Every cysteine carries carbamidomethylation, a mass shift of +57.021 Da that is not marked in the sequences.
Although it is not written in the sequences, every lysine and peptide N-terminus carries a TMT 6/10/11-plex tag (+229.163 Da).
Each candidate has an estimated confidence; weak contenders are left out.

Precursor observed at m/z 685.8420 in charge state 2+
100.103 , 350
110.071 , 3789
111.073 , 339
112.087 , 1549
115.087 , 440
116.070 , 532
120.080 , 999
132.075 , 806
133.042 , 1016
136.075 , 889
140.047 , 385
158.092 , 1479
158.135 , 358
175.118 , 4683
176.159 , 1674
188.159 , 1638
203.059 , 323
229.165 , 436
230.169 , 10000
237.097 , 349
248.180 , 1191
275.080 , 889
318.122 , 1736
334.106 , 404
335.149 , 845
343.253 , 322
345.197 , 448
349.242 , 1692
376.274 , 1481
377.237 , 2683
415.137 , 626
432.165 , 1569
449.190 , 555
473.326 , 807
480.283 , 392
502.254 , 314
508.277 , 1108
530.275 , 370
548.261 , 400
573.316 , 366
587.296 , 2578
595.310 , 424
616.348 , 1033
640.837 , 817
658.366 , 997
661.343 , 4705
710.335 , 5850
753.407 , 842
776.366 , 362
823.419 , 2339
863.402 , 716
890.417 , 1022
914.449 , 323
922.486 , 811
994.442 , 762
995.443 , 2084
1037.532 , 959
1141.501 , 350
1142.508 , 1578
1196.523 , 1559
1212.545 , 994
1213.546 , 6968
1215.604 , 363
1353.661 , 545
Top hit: FMSDLVNCR
Probability correct: 99%
Also possible: none found
Modifications: only the fixed ones | Elemental formula: C55[13C]4H96N15[15N]O17S2 | Monoisotopic mass: 1369.6685 Da | Mass error: +0.7 ppm | Share of listed intensity explained: 53% | Bond coverage: 8 of 8 | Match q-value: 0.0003 | Taxon: Nematostella vectensis | Precursor neutral mass: 1369.669 Da
Interpreted peaks:
112.087,imm R-NH3
120.080,imm F
133.042,imm C(cam)
158.092,y_1-NH3
175.118,y_1
230.169,cleaved tag
318.122,y_2-NH3
334.106,int(MSD)
335.149,y_2
349.242,a_1
377.237,b_1
432.165,y_3-NH3
449.190,y_3
480.283,a_2
508.277,b_2
548.261,y_4
595.310,b_3
661.343,y_5
710.335,b_4
776.366,y_6
823.419,b_5
863.402,y_7
922.486,b_6
994.442,y_8

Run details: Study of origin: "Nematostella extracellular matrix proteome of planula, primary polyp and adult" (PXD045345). Origin (species): Nematostella vectensis. The study defines the extracellular matrix proteome (matrisome) of the sea anemone Nematostella vectensis and how it changes across life stages. Decellularized mesoglea from planula larvae (3 dpf), primary polyps (10 dpf) and adults was analysed in biological triplicates by TMT9plex quantitative proteomics with high pH fractionation. Sample conditions: material: decellularized mesoglea (extracellular matrix). Proteins were proteolysed with trypsin. The peptides were measured on Q Exactive.